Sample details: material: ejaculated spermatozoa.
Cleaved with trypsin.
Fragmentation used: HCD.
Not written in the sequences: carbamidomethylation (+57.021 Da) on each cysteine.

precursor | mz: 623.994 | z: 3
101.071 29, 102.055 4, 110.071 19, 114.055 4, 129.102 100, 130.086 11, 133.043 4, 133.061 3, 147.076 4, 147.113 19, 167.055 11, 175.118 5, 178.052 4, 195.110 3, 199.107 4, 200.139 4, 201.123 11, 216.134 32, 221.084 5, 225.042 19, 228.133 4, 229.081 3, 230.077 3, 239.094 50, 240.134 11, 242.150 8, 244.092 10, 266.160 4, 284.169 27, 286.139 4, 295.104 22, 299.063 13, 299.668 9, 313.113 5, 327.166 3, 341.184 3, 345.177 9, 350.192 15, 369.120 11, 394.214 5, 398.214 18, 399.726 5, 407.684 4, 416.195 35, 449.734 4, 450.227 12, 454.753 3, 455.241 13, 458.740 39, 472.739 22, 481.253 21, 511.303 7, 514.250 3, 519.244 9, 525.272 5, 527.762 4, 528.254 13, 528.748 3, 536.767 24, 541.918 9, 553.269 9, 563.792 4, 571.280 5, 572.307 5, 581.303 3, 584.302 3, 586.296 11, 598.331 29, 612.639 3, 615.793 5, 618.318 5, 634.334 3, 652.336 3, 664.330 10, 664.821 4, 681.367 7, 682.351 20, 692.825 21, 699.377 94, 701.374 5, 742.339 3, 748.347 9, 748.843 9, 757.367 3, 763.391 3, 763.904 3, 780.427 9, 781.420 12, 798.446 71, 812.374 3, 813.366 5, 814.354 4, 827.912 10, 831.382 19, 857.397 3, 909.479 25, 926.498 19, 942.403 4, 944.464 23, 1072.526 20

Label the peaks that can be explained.
mz,ion
147.113,y1+
284.169,y2+
398.214,y3+
511.303,y4+
598.331,y5+
299.668,y5++
699.377,y6+
350.192,y6++
798.446,y7+
399.726,y7++
926.498,y8+
827.912,y14++
216.134,b2+
345.177,b3+
831.382,b7+
416.195,b7++
944.464,b8+
472.739,b8++
1072.526,b9+
536.767,b9++
586.296,b10++
129.102,y1-H2O+
130.086,y1-NH3+
266.160,y2-H2O+
581.303,y5-NH3+
681.367,y6-H2O+
682.351,y6-NH3+
341.184,y6-H2O++
780.427,y7-H2O+
781.420,y7-NH3+
909.479,y8-NH3+
454.753,y8-H2O++
455.241,y8-NH3++
199.107,b2-NH3+
327.166,b3-H2O+
228.133,b4-H2O++
584.302,b5-H2O+
813.366,b7-H2O+
814.354,b7-NH3+
407.684,b7-NH3++
527.762,b9-H2O++
528.254,b9-NH3++
618.318,p-NH3+++
201.123,int. VT
230.077,int. ND
242.150,int. LQ
244.092,int. EN
101.071,imm(Q)
102.055,imm(E)
110.071,imm(H)

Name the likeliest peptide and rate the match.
{"SKEKENDLQVTSLNHK": 0.99}

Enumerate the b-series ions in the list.
b2, b3, b7, b8, b9 and b10.

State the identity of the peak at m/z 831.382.
Peak m/z 831.382 -> b7+: the first 7 residues (SKEKEND), charge 1+.

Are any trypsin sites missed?
2 (after K2 and K4).